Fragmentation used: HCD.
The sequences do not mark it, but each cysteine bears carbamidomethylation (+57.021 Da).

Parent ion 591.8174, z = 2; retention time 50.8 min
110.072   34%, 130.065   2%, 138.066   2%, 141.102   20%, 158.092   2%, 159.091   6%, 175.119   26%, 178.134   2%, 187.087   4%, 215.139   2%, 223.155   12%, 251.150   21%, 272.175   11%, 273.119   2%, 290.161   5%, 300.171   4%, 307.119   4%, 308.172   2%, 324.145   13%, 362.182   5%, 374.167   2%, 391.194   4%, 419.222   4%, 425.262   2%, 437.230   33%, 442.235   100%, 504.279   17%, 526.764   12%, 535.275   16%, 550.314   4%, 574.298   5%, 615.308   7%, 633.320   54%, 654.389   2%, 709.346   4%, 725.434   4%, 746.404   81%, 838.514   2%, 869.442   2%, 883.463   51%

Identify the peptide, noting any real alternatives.
LWHLEITDR
How sure: confident, 99%

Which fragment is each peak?
immonium H: 110.07
y1-NH3: 158.09
immonium W: 159.09
y1: 175.12
internal IT: 215.14
internal HL-CO: 223.16
internal HL: 251.15
a2: 272.18
y2-NH3: 273.12
b2: 300.17
internal WH: 324.15
y3-NH3: 374.17
y3: 391.19
b3-H2O: 419.22
b3: 437.23
y7^2: 442.24
y4: 504.28
y8-NH3^2: 526.76
y8^2: 535.28
b4: 550.31
y5-H2O: 615.31
y5: 633.32
y6: 746.40
y7: 883.46

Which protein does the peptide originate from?
Serine/threonine-protein phosphatase 2A 55 kDa regulatory subunit B alpha isoform (PPP2R2A, P63151), residues 202 to 210; number of other genes with the same peptide: 1.

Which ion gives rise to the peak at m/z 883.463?
What appears at m/z 883.463 is y7, namely the last 7 residues (HLEITDR), charge 1+.

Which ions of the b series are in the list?
b2, b3 and b4.